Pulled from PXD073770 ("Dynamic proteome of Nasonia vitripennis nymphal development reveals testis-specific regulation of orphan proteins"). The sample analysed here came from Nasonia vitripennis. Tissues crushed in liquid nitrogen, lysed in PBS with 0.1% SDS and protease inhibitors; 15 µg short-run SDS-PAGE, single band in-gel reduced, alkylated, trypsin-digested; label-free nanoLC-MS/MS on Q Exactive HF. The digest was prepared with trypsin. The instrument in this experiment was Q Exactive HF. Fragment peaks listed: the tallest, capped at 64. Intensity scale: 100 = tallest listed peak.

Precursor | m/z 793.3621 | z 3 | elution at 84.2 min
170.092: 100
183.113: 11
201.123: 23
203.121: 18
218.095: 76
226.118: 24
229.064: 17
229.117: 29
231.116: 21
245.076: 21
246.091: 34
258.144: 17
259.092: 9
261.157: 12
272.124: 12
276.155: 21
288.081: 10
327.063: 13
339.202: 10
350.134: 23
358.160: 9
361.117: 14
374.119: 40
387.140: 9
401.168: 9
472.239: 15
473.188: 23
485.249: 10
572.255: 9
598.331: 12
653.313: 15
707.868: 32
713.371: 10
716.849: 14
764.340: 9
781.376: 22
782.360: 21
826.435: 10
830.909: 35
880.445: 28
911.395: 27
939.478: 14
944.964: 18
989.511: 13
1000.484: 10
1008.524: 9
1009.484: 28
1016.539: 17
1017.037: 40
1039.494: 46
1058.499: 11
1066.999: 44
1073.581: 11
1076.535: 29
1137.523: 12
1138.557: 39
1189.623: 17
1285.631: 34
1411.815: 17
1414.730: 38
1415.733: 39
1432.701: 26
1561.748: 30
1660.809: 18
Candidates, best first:
1) NMDEEVVEFFVKEETFEEK [very strong]
Mods: none
Formula: C106H156N22O38S
Calculated monoisotopic mass: 2377.0672 Da
Precursor error: -1.1 ppm
Explained intensity: 52%
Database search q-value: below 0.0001
Organism: Nasonia vitripennis
Fragment assignments:
- a2, 218.10
- b2-17, 229.06
- DE internal, 245.08
- b2, 246.09
- y2-18, 258.14
- EE internal, 259.09
- y2, 276.16
- EEV internal, 358.16
- b3, 361.12
- DEE internal, 374.12
- DEEV internal, 473.19
- y5, 653.31
- y11^2, 716.85
- y6-18, 764.34
- y12^2, 781.38
- y6, 782.36
- y13^2, 830.91
- y14^2, 880.45
- y7, 911.40
- y15^2, 944.96
- y16-18^2, 1000.48
- y16^2, 1009.48
- y8, 1039.49
- y17^2, 1067.00
- y9, 1138.56
- y10, 1285.63
- y11, 1432.70
- y12, 1561.75
- y13, 1660.81
Another precursor seems to contribute: LDDGVFSDLPQLSYLDLSHNK, 3+, precursor 792.73. Ions: b2 229.12, y2 261.16, b4 401.17, y4 485.25, y5 598.33, y8 989.51, y9 1076.54, y10 1189.62, y12 1414.73